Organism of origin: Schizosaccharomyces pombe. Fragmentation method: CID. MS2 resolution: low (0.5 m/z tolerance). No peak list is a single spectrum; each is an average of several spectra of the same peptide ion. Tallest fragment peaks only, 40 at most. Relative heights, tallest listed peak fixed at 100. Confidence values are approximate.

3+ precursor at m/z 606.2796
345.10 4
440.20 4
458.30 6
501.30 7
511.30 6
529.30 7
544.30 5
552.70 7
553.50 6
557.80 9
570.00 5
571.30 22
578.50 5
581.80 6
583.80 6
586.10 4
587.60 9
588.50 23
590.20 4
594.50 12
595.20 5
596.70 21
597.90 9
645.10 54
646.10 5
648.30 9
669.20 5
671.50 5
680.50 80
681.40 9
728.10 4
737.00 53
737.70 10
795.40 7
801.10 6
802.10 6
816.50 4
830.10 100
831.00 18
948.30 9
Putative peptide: SAGELASSINETQHGC[Carbamidomethyl]R
Est. probability: 90%
Close rivals: none close
Mods: carbamidomethylation on C16
Chemical formula: C71H117N25O29S
Monoisotopic mass: 1815.8170 Da
Bonds covered: 5 of 16
Order not shown by the fragments: S1-A2, G3-E4, A6-S8, N10-R17
Identified fragments: 345.10 b4 | 440.20 b5-H2O | 458.30 b5 | 557.80 y9^2 | 645.10 b13^2 or y11^2 | 680.50 y12^2 | 737.00 y13^2 | 816.50 b9 | 830.10 y15^2